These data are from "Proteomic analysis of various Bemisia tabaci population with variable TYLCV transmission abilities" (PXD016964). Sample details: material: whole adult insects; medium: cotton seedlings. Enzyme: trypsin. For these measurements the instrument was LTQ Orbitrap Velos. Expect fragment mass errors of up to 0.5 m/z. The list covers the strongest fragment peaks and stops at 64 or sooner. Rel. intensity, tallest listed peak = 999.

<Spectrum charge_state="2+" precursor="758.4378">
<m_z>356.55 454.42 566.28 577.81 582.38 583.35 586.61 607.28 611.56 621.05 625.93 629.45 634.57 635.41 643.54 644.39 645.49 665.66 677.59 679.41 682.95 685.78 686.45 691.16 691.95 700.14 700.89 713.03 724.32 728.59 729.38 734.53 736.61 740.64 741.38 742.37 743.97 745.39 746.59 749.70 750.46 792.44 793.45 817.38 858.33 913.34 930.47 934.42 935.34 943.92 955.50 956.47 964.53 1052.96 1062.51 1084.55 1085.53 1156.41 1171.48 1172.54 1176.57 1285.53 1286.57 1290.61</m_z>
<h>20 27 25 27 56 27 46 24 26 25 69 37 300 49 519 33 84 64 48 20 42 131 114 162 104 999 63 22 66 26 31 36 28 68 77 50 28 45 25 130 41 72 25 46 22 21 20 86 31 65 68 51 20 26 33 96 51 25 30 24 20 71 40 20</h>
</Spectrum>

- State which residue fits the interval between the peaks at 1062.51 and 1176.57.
  Gap: 114.06 | Match: asparagine (N) | Residue mass: 114.04

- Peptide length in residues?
  Residue count: 13.

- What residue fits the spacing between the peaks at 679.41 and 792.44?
  The spacing comes out at 113.03. That corresponds to leucine or isoleucine (L/I), residue mass 113.08.

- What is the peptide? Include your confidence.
  1. ILLNKPIYESNIV [0.90]

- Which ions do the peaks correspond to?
  b5 582.38
b5 13C 583.35
b11-H2O++ 634.57
b11++ 643.54
y11++ 645.49
b6 679.41
b12++ 700.14
y6 724.32
prec-H2O++ 749.70
b7 792.44
b7 13C 793.45
y8 934.42
y8 13C 935.34
b8 955.50
b8 13C 956.47
y9 1062.51
b9 1084.55
b9 13C 1085.53
y10 1176.57

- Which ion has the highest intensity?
  m/z 700.14 is due to b12++, that is, the first 12 residues (ILLNKPIYESNI), charge 2+.

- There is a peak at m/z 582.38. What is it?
  m/z 582.38 is assigned as b5, that is, the first 5 residues (ILLNK), charge 1+.

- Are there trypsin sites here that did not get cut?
  No missed cleavages.